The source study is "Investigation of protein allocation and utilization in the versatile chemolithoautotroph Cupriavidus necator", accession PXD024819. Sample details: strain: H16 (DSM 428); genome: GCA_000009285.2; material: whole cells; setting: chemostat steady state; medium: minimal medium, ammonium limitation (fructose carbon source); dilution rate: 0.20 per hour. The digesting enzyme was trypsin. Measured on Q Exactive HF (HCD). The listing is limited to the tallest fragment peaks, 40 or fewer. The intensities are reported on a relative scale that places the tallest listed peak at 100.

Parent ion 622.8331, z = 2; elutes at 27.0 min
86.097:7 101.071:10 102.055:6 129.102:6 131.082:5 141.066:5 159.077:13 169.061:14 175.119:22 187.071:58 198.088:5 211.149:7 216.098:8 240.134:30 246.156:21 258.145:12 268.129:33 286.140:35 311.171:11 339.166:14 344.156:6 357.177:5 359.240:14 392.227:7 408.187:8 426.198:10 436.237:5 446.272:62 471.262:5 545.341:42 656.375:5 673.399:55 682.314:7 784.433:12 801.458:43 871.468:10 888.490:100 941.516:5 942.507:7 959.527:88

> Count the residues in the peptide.
Its length is 12 residues.

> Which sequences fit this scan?
EGVASQQVSLAR 0.99

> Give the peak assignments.
888.490 (y8), 959.527 (y9), 446.272 (y4), 187.071 (b2), 673.399 (y6), 801.458 (y7), 545.341 (y5), 286.140 (b3), 268.129 (b3-H2O), 175.119 (y1), 246.156 (y2), 339.166 (b4-H2O), 359.240 (y3), 169.061 (b2-H2O), 159.077 (a2), 258.145 (a3), 784.433 (y7-NH3), 101.071 (immonium Q), 871.468 (y8-NH3), 426.198 (b5-H2O), 216.098 (internal-SQ), 86.097 (immonium L/I), 942.507 (y9-NH3), 392.227 (y7-H2O++), 682.314 (b7-H2O), 344.156 (internal-SQQ), 102.055 (a1), 436.237 (y8-NH3++), 357.177 (b4), 656.375 (y6-NH3), 198.088 (internal-SQ-H2O), 941.516 (y9-H2O), 471.262 (y9-H2O++)

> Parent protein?
ATP-grasp domain-containing protein (PHG125, Q7WXJ9), residues 157 to 168.

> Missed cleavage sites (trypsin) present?
No missed sites.